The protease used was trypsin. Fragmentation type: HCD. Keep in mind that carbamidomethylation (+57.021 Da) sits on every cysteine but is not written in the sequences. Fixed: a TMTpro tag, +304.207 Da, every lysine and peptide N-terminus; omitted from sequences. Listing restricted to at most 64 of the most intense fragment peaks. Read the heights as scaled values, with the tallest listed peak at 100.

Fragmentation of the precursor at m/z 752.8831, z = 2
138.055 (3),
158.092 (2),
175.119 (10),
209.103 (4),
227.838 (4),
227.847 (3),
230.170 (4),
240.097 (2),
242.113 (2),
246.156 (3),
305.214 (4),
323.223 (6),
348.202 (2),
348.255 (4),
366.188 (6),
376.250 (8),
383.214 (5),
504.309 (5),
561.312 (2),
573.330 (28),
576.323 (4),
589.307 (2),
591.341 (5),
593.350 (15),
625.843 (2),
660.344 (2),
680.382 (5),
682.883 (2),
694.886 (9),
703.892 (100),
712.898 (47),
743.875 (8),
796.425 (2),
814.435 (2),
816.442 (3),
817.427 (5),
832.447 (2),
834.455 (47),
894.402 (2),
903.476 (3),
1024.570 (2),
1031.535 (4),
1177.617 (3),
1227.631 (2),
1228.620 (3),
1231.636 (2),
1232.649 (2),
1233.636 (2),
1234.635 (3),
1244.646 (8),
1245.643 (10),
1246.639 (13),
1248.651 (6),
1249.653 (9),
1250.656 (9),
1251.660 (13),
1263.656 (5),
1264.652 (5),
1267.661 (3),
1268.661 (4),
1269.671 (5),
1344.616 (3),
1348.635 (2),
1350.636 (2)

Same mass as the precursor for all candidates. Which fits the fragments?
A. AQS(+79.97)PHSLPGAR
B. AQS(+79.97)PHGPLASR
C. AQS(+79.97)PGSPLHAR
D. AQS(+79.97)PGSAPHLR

Final answer: C, AQS(+79.97)PGSPLHAR.

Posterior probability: 0.99
Peak annotations: 158.09 [y1-NH3+], 175.12 [y1+], 209.10 [int HA], 242.11 [int PGS], 246.16 [y2+], 305.21 [cleaved tag], 348.20 [int PLH], 348.26 [a1+], 366.19 [y3-NH3+], 376.25 [b1+], 383.21 [y3+], 504.31 [b2+], 573.33 [b3-H3PO4+], 576.32 [y5-NH3+], 589.31 [int PGSPLH], 593.35 [y5+], 680.38 [y6+], 703.89 [prec-H3PO4++], 743.88 [prec-H2O++], 814.44 [b6-H3PO4+], 816.44 [y8-H2O+], 817.43 [y8-NH3+], 834.46 [y8+], 894.40 [b6-H2O+], 903.48 [y9-H3PO4+], 1024.57 [b8-H3PO4+], 1031.54 [y10-H3PO4+]